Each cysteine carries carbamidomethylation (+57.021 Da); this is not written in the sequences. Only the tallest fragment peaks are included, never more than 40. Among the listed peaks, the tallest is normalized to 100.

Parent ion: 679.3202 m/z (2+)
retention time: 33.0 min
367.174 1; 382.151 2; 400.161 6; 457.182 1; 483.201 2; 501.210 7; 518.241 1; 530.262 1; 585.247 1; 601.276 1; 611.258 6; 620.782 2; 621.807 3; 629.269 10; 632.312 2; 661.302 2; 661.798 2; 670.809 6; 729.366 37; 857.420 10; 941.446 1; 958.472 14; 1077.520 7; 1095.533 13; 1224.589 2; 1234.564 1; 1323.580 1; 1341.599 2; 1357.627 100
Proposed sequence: DFHTQPTGNAGGR
Confidence: very strong, 99%
Other contenders: nothing close
Cleavages seen: 6 of 12; From protein: Superoxide dismutase family protein (D1631_03185, A0A3M7TDQ3); Cleavage: one end was not made by the enzyme
Annotated peaks: 367.174 int. HTQ | 382.151 b3-H2O | 400.161 b3 | 483.201 b4-H2O | 501.210 b4 | 601.276 a5 | 611.258 b5-H2O | 621.807 y12++ | 629.269 b5 | 632.312 y7 | 670.809 parent-NH3++ | 729.366 y8 | 857.420 y9 | 941.446 y10-NH3 | 958.472 y10 | 1077.520 y11-H2O | 1095.533 y11 | 1224.589 y12-H2O | 1357.627 parent

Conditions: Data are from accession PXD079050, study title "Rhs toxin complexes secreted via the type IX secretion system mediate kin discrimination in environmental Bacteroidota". The material is from Chryseobacterium nematophagum. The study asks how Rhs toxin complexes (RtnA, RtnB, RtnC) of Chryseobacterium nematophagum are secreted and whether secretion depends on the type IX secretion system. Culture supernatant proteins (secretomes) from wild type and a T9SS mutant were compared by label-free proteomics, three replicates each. The peptides come from proteins digested with trypsin. The measurements were made on timsTOF HT.